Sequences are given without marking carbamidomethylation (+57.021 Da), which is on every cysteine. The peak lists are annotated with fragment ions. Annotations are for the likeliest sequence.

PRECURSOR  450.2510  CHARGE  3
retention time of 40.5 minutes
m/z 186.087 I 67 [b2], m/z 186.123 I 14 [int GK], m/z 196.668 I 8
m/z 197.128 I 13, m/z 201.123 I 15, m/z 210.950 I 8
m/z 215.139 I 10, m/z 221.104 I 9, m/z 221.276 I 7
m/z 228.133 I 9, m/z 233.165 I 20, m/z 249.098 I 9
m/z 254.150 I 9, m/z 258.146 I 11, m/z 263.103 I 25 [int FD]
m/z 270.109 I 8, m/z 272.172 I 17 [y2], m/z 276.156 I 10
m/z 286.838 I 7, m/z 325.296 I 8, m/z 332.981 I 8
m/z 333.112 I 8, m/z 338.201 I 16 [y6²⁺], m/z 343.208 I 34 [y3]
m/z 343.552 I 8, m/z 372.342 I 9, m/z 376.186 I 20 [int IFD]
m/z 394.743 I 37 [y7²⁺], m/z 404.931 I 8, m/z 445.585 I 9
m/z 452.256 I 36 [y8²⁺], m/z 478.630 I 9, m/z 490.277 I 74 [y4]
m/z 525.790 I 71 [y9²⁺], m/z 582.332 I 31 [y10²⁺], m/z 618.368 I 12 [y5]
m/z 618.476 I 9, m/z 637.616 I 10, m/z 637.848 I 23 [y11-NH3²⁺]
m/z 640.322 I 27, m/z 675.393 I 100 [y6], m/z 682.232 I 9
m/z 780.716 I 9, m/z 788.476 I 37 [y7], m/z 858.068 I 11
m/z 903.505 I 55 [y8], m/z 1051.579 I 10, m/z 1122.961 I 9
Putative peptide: GQIFDIGKFAPR
Chance of being right: 99%
Not ruled out: none
Modified residues: none; Theoretical neutral mass: 1347.7299 Da; Error: +0.9 ppm; Bonds covered: 9 of 11; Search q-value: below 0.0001

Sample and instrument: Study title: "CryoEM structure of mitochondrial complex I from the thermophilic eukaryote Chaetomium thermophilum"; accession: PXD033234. Organism(s): Thermochaetoides thermophila. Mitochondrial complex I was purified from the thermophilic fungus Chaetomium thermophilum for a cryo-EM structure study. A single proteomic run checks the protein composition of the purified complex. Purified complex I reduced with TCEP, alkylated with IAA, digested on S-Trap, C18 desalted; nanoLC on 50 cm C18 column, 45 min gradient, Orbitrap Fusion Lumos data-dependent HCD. Sample conditions: material: purified mitochondrial complex I. Protein digestion was performed with trypsin. The peptide ions were fragmented by HCD; the mass spectrometer was Orbitrap Fusion Lumos.